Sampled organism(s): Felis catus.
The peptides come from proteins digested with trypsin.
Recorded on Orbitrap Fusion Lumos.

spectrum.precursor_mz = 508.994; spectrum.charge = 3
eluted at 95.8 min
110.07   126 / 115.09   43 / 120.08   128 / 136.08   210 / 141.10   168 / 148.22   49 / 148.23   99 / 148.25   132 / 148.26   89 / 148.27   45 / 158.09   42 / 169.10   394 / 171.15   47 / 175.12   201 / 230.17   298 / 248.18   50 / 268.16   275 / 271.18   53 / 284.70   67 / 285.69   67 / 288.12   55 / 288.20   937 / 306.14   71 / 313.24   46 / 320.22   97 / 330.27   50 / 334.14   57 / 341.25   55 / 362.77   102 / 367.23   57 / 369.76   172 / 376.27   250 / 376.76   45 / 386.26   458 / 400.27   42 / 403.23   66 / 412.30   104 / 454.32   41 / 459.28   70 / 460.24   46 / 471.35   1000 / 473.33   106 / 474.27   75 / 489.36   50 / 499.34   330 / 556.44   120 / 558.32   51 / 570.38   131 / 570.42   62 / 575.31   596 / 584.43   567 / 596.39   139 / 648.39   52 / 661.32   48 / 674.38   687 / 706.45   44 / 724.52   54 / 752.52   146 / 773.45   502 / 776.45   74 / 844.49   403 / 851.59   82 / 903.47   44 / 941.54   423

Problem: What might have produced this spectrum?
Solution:
1. LK[+229.1629]LPAVVTADLR (confidence 0.99)

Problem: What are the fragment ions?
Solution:
141.10	int PA-CO
158.09	y1-NH3
169.10	int PA
175.12	y1
230.17	cleaved tag
268.16	int PAV
271.18	y2-NH3
288.12	int TAD
288.20	y2
341.25	b4^2+
367.23	int PAVV
376.76	b5^2+
403.23	y3
454.32	b2-NH3
471.35	b2
474.27	y4
556.44	a3
575.31	y5
584.43	b3
674.38	y6
706.45	y11^2+
724.52	a5
752.52	b5
773.45	y7
844.49	y8
851.59	b6
941.54	y9

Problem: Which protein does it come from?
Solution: Electron transfer flavoprotein subunit beta (Etfb, M3VZA6), residues 175 to 186.

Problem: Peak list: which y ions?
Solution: y1, y2, y3, y4, y5, y6, y7, y8, y9 and y11.

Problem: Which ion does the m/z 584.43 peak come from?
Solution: Ion: b3. m/z: 584.43. Corresponds to the first 3 residues (LKL), charge 1+.